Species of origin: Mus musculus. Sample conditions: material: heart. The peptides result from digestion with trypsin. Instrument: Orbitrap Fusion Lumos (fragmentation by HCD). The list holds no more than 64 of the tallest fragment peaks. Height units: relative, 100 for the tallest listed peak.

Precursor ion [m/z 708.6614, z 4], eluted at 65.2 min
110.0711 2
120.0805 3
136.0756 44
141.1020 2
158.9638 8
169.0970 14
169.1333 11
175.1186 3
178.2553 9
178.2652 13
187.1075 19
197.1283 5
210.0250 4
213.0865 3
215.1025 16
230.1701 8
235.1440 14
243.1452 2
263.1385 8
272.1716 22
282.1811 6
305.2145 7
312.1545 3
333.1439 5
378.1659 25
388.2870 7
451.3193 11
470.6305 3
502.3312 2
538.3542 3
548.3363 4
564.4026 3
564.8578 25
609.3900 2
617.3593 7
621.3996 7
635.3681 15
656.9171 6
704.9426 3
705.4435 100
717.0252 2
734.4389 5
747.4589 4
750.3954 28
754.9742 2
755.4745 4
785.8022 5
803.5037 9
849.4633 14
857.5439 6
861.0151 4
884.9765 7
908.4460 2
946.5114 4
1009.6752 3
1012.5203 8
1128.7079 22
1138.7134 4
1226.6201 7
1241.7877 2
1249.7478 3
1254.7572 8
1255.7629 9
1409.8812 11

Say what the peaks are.
y(1) +R 175.1186
y(2) +P 272.1716
y(7) 1128.7079
y(7)++ 564.8578
y(8) +L 1241.7877
y(8)++ 621.3996
y(9)++ +A 656.9171
y(10) +P 1409.8812
y(10)++ 705.4435
y(10)+++ 470.6305
y(11)++ +V 754.9742
y(12)++ +P 803.5037
y(13)++ +D 861.0151
y(15)+++ +SK(+304.21) 747.4589
y(16)+++ +D 785.8022
b(2) +DV 215.1025
b(3) +Y 378.1659
b(8) 1226.6201
a(2) 187.1075
PA-CO internal 141.1020
PA internal 169.0970
PV-CO internal 169.1333
PV internal 197.1283
DP internal 213.0865
VY-CO internal 235.1440
VY internal 263.1385
PAL internal 282.1811
DPV internal 312.1545
K(+304.21)D internal 548.3363
DSK(+304.21)-H2O internal 617.3593
DSK(+304.21) internal 635.3681
VDSK(+304.21) internal 734.4389
DSK(+304.21)D internal 750.3954
PVK(+304.21)VE internal 857.5439
imm. Y 136.0756
whole tag 305.2145
y(11)++ M+1 755.4745

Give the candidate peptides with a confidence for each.
1. DVYVDSK(+304.21)DPVPALPVK(+304.21)VEPR: 0.99

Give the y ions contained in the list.
y1, y2, y7, y8, y9, y10, y11, y12, y13, y15 and y16.

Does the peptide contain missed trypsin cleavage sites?
2, after K7 and K16.